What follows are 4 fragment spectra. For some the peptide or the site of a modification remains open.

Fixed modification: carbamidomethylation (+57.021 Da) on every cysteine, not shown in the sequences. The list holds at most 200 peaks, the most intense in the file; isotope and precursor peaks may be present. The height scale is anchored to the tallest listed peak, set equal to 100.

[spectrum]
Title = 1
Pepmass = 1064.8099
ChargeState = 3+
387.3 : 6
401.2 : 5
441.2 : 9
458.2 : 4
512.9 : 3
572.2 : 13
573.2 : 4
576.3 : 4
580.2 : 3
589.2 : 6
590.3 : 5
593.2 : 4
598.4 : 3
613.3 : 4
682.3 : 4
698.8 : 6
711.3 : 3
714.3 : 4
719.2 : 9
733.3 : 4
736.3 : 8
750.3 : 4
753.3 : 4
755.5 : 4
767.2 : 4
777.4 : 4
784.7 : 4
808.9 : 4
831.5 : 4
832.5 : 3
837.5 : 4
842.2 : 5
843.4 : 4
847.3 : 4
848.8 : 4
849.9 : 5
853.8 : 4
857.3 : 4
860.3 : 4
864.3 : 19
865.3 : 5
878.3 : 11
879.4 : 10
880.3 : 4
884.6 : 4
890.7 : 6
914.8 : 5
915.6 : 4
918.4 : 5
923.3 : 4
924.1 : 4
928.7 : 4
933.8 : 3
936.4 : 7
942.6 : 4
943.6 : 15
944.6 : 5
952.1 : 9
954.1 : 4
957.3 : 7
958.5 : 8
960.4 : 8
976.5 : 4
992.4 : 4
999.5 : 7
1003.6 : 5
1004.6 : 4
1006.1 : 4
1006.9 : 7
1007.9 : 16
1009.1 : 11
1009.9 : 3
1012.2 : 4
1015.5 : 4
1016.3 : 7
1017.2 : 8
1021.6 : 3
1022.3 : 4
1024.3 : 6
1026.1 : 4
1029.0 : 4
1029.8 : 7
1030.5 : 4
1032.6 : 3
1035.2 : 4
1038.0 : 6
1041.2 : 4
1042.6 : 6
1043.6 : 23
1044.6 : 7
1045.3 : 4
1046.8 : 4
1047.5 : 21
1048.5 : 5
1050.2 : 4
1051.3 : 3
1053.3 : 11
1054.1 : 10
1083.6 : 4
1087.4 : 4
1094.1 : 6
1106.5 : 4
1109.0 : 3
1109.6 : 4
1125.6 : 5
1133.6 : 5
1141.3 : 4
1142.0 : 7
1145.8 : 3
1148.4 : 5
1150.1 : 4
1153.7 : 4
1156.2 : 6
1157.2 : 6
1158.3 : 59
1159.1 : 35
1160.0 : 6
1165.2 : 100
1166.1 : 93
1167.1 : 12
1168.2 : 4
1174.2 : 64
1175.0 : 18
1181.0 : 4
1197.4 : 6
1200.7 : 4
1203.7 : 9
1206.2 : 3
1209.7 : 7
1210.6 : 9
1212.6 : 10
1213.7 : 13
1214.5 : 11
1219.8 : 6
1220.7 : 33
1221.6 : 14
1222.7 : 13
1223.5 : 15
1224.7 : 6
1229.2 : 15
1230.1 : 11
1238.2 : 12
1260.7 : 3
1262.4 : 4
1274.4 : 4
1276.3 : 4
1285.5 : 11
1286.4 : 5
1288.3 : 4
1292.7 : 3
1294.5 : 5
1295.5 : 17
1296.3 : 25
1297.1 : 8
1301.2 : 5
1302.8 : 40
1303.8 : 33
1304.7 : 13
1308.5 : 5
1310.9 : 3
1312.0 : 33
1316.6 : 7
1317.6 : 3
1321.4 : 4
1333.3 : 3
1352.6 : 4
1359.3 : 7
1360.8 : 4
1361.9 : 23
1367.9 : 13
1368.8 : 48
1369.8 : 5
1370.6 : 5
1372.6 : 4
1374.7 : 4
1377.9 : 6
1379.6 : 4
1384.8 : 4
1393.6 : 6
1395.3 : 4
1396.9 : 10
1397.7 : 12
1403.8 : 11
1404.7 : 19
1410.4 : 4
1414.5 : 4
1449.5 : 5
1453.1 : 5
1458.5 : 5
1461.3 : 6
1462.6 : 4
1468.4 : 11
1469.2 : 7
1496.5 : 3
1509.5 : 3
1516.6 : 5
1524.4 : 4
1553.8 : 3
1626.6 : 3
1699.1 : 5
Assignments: 1223.5: y10, 1393.6: y12, 1165.2: y21^2, 1229.2: y22^2, 1302.8: y23^2, 1403.8: y25^2, 1468.4: y26^2, 458.2: b4, 589.2: b5, 736.3: b6, 864.3: b7, 1496.5: b13, 1210.6: b22-H2O^2, 865.3: b7 13C, 1224.7: y10 13C
Sequence: CPEAMFQPSFLGMESSGIHETTYNSIMK (prob. 60%) / CPEAMFQPSFLGMESSGIHE[+14.0157]TSYNSIMK (prob. 25%) / CPEAMFQPSFLGME[+14.0157]SSGIHETSYNSIMK (prob. 5%)

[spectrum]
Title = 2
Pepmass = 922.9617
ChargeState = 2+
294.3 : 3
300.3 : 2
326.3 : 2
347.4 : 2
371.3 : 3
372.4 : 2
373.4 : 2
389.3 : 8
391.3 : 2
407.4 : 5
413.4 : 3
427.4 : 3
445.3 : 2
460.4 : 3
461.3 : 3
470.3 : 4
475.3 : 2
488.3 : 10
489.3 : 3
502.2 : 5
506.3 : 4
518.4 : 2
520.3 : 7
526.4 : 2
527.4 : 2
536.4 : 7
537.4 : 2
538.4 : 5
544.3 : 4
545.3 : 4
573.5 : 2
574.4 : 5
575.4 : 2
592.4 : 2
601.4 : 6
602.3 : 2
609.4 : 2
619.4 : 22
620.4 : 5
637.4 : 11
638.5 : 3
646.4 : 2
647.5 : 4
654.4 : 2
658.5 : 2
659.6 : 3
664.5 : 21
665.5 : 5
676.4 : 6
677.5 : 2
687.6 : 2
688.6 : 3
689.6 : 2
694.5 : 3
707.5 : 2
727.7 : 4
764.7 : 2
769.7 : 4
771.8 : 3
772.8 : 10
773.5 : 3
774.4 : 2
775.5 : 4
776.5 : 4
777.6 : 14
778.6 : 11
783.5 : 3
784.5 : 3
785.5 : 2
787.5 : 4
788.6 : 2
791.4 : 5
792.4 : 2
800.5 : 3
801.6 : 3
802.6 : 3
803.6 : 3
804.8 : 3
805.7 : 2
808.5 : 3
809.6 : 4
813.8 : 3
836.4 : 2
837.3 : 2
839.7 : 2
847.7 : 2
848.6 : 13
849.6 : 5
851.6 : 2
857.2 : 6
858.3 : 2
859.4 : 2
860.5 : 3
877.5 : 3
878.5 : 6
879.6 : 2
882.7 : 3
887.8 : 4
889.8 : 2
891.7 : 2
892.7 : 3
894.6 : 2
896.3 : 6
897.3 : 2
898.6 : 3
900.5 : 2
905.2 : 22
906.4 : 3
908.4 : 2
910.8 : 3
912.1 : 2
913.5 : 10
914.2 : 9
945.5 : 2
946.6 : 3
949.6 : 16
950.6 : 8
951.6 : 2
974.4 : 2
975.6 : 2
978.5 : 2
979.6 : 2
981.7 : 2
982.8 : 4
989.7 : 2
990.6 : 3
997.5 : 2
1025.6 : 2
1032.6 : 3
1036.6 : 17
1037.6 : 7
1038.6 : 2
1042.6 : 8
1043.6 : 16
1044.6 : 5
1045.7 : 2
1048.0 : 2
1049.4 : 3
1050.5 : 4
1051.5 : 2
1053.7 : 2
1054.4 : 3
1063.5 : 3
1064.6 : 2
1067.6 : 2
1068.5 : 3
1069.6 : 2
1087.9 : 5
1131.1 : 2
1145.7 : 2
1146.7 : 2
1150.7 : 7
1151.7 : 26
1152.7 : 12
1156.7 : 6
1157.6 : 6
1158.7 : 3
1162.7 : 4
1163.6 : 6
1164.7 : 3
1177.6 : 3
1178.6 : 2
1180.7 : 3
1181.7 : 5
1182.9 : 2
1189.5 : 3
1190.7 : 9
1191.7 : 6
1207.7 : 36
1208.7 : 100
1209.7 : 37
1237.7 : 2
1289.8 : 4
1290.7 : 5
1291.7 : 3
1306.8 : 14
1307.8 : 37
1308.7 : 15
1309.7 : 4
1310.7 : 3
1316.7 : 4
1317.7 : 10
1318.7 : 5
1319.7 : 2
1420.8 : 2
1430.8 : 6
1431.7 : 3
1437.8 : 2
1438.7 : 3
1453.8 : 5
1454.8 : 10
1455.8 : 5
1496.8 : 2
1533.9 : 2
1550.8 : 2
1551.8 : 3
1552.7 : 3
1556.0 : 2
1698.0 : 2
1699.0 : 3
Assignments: 294.3: y2, 407.4: y3, 536.4: y4, 664.5: y5, 777.6: y6, 848.6: y7, 949.6: y8, 1036.6: y9, 1151.7: y10, 1208.7: y11, 1307.8: y12, 1454.8: y13, 538.4: b5, 637.4: b6, 694.5: b7, 997.5: b10, 1068.5: b11, 1181.7: b12, 1438.7: b14, 1551.8: b15, 389.3: y3-H2O, 646.4: y5-H2O, 647.5: y5-NH3, 1190.7: y11-H2O, 1289.8: y12-H2O, 520.3: b5-H2O, 619.4: b6-H2O, 676.4: b7-H2O, 791.4: b8-H2O, 878.5: b9-H2O, 1163.6: b12-H2O, 1533.9: b15-H2O, 609.4: a6, 914.2: p-H2O^2, 537.4: y4 13C, 620.4: b6-H2O 13C, 638.5: b6 13C, 665.5: y5 13C, 677.5: b7-H2O 13C, 849.6: y7 13C, 879.6: b9-H2O 13C, 950.6: y8 13C, 1037.6: y9 13C, 1069.6: b11 13C, 1152.7: y10 13C, 1209.7: y11 13C, 1308.7: y12 13C, 1455.8: y13 13C, 1552.7: b15 13C
Sequence: MSATFVGN[+0.9840]STAIQELFK (prob. 98%)
Mods: deamidation on N8
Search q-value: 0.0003

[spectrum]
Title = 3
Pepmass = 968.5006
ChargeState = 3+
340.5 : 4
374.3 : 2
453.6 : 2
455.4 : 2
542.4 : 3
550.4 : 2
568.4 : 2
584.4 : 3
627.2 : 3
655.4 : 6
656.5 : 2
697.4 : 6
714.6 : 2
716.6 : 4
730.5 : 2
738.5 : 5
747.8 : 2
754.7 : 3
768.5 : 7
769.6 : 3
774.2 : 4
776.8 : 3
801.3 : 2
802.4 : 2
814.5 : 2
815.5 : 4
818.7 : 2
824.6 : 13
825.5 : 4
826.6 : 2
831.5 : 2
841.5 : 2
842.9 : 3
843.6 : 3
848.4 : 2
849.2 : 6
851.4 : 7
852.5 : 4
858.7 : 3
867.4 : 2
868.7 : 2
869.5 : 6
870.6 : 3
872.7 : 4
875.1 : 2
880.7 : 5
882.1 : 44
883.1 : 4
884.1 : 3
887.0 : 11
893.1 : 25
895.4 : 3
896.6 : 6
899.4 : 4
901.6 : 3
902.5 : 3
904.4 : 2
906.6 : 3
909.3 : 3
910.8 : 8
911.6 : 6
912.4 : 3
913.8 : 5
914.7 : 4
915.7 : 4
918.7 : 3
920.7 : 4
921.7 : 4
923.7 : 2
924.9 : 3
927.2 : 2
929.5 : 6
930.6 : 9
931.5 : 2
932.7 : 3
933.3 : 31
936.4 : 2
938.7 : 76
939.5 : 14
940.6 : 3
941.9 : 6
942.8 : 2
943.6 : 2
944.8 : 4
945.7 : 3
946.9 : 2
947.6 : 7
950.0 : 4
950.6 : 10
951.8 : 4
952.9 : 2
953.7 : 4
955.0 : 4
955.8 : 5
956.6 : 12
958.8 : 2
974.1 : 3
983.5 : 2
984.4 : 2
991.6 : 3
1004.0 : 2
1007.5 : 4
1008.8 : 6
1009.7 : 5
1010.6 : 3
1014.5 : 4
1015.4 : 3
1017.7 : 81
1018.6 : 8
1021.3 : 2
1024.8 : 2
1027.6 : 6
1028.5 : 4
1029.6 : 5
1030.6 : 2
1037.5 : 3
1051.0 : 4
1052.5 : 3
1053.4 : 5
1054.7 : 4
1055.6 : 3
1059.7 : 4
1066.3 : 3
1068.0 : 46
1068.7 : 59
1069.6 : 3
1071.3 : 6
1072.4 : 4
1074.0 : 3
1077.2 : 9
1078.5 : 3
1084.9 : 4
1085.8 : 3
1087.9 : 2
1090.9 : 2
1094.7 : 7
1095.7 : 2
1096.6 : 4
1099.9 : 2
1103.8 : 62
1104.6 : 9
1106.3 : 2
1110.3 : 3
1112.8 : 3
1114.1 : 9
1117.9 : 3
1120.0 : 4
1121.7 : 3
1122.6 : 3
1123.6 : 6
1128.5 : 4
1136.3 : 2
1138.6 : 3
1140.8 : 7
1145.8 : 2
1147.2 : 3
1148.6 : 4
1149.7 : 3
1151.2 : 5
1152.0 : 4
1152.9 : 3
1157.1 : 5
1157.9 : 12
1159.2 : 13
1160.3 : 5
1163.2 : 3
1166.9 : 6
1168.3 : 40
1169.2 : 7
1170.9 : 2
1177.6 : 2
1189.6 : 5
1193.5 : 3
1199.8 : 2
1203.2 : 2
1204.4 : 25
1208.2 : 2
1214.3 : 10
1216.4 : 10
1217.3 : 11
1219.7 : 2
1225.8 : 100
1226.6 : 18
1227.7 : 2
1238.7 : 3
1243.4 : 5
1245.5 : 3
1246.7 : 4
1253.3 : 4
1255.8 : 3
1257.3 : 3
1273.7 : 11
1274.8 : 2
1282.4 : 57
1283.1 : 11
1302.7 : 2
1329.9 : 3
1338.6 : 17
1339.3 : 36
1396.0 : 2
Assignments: 374.3: y3, 802.4: y7, 1029.6: y9, 824.6: y15^2, 882.1: y16^2, 938.7: y17^2, 1017.7: y19^2, 1068.0: y20^2, 1103.8: y21^2, 1168.3: y22^2, 1225.8: y23^2, 1282.4: y24^2, 893.1: y25^3, 568.4: b5, 697.4: b6, 768.5: b7, 869.5: b8, 956.6: b9, 1027.6: b10, 1159.2: y22-H2O^2, 930.6: y8 or y26^3, 1338.6: y25^2 or b13-H2O, 769.6: b7 13C, 870.6: b8 13C, 1028.5: b10 13C, 1030.6: y9 13C
Sequence: ILLLDEATSALDTDSESVVQEALDKAR at M+1 (prob. 90%)
Mods: none

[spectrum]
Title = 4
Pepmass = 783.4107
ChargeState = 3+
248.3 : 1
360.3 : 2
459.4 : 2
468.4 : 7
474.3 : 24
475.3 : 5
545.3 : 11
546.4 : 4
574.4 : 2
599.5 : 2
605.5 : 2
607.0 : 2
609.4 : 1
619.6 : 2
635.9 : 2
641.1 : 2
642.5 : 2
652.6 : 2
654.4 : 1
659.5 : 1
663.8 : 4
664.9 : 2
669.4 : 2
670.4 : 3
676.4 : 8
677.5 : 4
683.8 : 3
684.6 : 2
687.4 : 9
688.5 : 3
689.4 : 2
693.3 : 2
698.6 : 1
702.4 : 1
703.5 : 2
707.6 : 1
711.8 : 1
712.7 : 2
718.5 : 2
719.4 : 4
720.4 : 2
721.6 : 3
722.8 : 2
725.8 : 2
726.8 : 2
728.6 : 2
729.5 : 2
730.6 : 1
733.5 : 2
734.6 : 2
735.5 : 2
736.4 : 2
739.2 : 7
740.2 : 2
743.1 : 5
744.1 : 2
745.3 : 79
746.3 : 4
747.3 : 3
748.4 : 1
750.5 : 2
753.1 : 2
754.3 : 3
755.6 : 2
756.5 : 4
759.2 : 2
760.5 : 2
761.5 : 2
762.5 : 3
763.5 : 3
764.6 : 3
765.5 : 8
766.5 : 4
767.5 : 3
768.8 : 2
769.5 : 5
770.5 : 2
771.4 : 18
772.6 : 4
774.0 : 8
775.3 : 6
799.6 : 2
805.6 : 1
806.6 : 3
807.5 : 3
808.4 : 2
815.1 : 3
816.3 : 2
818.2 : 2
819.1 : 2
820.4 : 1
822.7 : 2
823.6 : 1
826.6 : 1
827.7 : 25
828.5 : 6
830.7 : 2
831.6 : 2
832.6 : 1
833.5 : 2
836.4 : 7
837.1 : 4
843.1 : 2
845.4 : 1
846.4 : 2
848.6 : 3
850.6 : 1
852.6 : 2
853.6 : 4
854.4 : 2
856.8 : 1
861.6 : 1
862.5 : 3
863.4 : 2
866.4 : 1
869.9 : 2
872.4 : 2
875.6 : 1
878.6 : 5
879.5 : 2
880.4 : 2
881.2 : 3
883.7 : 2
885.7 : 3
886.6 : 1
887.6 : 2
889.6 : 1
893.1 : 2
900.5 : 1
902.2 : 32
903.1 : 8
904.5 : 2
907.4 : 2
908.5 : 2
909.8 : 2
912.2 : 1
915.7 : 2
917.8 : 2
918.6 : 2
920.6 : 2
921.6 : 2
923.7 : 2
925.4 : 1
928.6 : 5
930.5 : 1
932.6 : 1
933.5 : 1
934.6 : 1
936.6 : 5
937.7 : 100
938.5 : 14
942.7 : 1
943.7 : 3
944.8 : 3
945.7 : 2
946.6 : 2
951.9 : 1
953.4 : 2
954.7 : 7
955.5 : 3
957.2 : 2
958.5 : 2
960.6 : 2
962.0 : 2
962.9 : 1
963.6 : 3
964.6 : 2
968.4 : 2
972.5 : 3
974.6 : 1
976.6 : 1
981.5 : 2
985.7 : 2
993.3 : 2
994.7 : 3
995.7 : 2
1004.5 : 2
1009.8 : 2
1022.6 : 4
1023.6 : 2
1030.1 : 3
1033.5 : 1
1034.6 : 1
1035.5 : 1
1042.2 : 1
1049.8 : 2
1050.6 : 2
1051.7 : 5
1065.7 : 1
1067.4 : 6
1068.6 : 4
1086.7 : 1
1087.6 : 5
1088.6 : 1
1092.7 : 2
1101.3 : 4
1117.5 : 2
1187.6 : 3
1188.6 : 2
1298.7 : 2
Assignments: 474.3: y4, 545.3: y5, 676.4: y6, 862.5: y8, 963.6: y9, 687.4: b6, 902.2: b17^2, 937.7: b18^2, 827.7: b16-H2O^2, 745.3: y14-H2O^2 or y14-NH3^2, 475.3: y4 13C, 677.5: y6 13C, 688.5: b6 13C, 863.4: y8 13C, 964.6: y9 13C
Sequence: M[+15.9949]VLVDLPGIISTETSVMAPETK at M+1 (prob. 99%)
Mods: oxidation on M1
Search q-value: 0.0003

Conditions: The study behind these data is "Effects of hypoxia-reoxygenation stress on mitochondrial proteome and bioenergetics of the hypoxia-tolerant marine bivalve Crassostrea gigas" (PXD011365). This sample is of Magallana gigas origin. The peptides come from proteins digested with trypsin. Fragments were measured at unit resolution, so match them within 0.5 m/z.